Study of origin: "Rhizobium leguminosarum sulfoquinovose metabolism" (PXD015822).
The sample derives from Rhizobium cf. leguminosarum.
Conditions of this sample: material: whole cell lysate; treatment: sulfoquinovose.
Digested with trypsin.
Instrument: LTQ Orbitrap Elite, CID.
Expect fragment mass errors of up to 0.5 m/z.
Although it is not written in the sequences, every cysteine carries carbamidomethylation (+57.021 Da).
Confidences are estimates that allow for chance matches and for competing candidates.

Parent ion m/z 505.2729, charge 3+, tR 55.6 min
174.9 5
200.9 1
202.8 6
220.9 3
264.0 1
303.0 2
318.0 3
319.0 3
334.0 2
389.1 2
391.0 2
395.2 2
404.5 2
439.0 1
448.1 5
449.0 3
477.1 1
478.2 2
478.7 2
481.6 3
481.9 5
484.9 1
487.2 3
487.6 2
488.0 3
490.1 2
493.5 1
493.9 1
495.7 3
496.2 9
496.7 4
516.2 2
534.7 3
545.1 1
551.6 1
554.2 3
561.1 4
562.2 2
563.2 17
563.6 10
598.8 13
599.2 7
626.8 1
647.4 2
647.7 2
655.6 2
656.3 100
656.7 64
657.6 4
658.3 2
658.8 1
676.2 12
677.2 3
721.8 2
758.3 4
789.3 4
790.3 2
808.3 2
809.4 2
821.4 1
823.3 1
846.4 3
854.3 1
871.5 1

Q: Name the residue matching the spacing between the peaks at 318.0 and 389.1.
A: The residue mass of alanine (A) is 71.0, which matches the gap of 71.1.

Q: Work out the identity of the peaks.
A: y9^2 = 534.7 | y10^2 = 563.2 | y11^2 = 598.8 | y12^2 = 656.7 | y13^2 = 721.8 | b3 = 318.0 | b4 = 389.1 | b13-NH3^2 = 676.2

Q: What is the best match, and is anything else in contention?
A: AMDAGIPVVELDRK, 99%

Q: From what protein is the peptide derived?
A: ABC transporter substrate-binding protein (A4U53_25600, A0A179BMG6, Rhizobium leguminosarum), residues 121 to 134; the same sequence is also encoded elsewhere (other genes: 4).